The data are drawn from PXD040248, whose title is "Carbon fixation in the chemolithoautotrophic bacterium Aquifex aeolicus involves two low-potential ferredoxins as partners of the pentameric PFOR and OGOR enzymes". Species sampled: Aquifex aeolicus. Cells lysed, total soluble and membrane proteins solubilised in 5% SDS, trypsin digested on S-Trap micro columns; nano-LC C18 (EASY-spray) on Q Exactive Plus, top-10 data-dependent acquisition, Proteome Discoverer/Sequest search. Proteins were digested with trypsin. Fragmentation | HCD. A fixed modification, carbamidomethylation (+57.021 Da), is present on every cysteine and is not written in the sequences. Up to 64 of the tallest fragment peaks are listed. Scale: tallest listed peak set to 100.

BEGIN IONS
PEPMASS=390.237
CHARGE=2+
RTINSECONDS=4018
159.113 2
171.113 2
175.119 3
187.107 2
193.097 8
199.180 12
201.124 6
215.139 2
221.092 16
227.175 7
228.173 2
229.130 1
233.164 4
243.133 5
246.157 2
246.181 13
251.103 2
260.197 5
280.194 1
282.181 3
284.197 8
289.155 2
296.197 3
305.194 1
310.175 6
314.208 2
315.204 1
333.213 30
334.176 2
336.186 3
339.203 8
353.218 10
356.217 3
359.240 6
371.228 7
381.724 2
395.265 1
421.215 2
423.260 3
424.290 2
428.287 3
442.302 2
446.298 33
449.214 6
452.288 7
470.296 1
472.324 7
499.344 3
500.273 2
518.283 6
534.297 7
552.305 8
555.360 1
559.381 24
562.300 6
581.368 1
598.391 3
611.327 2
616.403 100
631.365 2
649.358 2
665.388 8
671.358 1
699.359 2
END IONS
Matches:
1. YGILSVK, near certain
Modifications: none | Share of listed intensity explained: 68% | Cleavages seen: 5 of 6 | Stretches of unproven order: V6-K7
Peak annotations: SV-CO internal = 159.113, GI internal = 171.113, SV internal = 187.107, a(2) = 193.097, IL-CO internal = 199.180, LS internal = 201.124, y(4)-NH3++ = 215.139, b(2) = 221.092, IL internal = 227.175, y(2)-H2O = 228.173, y(2) = 246.181, y(5)++ = 280.194, GIL internal = 284.197, ILS-H2O internal = 296.197, ILS internal = 314.208, y(3)-H2O = 315.204, y(3) = 333.213, b(3) = 334.176, GILS internal = 371.228, parent-NH3++ = 381.724, y(4)-H2O = 428.287, y(4) = 446.298, b(5) = 534.297, y(5) = 559.381, y(6)-H2O = 598.391, y(6) = 616.403